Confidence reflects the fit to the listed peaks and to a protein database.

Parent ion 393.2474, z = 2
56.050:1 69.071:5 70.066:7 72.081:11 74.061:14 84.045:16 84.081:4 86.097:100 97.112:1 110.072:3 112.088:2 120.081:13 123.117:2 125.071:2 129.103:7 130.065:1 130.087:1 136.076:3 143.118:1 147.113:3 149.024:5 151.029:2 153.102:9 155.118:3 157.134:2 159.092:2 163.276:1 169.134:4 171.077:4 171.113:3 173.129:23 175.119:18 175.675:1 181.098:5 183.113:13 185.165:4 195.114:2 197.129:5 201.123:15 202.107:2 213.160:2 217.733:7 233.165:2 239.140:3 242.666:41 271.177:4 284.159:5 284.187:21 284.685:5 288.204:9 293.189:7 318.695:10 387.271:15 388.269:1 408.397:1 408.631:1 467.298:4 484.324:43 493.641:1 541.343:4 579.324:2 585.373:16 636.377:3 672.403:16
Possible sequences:
1. ISTPVIR, very strong, 99%
Formula: C35H64N10O10
Calculated monoisotopic mass: 784.4807 Da
Precursor error: -0.6 ppm
Bonds covered: 6 of 6
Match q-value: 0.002
Protein: Constitutive coactivator of PPAR-gamma-like protein 1 (FAM120A, Q6A0A9)
Cleavage: one end was not made by the enzyme
Labelled peaks: {"imm P": 70.066, "imm V": 72.081, "imm T": 74.061, "imm L/I": 86.097, "imm R-NH3": 112.088, "int PV-CO": 169.134, "a2": 173.129, "y1": 175.119, "b2-H2O": 183.113, "int VI-CO": 185.165, "int PV": 197.129, "b2": 201.123, "int VI": 213.160, "y4++": 242.666, "y2-NH3": 271.177, "b3-H2O": 284.159, "y5-H2O++": 284.187, "y2": 288.204, "y5++": 293.189, "y3": 387.271, "y4-NH3": 467.298, "y4": 484.324, "y5": 585.373, "y6": 672.403}

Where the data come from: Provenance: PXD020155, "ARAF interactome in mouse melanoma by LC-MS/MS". Species of origin: Mus musculus. Conditions of this sample: strain: NRAS-mutated mouse melanoma cells; material: cultured melanoma cells; medium: HAM F-12 with 10% fetal bovine serum; extract: anti-ARAF immunoprecipitation, on-bead tryptic digest. The proteins were cleaved with trypsin. Fragment spectra were generated by HCD and measured on Q Exactive HF-X.